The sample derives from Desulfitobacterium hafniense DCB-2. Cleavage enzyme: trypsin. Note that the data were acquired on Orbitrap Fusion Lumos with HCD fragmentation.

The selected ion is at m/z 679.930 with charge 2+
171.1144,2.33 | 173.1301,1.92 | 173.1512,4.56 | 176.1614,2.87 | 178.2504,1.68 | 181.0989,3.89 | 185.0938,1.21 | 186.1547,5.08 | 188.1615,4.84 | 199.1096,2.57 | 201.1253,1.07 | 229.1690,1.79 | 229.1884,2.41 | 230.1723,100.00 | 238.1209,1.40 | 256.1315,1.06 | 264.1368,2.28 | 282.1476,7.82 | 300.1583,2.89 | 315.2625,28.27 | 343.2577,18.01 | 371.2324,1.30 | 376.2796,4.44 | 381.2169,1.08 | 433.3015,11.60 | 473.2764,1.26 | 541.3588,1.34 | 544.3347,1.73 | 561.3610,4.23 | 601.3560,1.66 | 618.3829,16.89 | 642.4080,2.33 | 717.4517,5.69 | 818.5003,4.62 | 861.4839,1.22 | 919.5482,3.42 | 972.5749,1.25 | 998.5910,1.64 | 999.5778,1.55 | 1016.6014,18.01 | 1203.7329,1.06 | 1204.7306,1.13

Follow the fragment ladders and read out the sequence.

Precursor m/z 679.930 at 2+ works out to 1357.845 Da neutral mass.

For the y series, read from the C-terminus and start from water plus a proton (19.018):
y1 376.2796: +357.2618 = K(+229.16)
y2 433.3015: +57.0219 = G
y3 561.3610: +128.0595 = Q
y4 618.3829: +57.0219 = G
y5 717.4517: +99.0688 = V
y6 818.5003: +101.0486 = T
y7 919.5482: +101.0479 = T
y8 1016.6014: +97.0532 = P
Difference between MH+ and the last y ion: 342.25 = L/I with the terminal +229.16

b ladder, starting at 1.007 for a proton, read from the N-terminus:
b1 343.2577: +342.2504 = L/I with the terminal +229.16
b3 541.3588: +198.1011 = maybe P + T; order not shown
b4 642.4080: +101.0492 = T

Peptide: (tmt)-IPTTVGQGK(tmt) | calculated mass: 1357.833 Da. The steps do not tell L from I, so the letters chosen there are not shown by the ladders.

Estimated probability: 0.99
Annotation:
* 171.1144 = internal-PT-CO
* 173.1301 = internal-TV-CO
* 181.0989 = internal-PT-H2O
* 199.1096 = internal-PT
* 201.1253 = internal-TV
* 230.1723 = intact tag
* 282.1476 = internal-PTT-H2O
* 300.1583 = internal-PTT
* 315.2625 = a1
* 343.2577 = b1
* 376.2796 = y1
* 433.3015 = y2
* 541.3588 = b3
* 544.3347 = y3-NH3
* 561.3610 = y3
* 601.3560 = y4-NH3
* 618.3829 = y4
* 642.4080 = b4
* 717.4517 = y5
* 818.5003 = y6
* 919.5482 = y7
* 998.5910 = y8-H2O
* 999.5778 = y8-NH3
* 1016.6014 = y8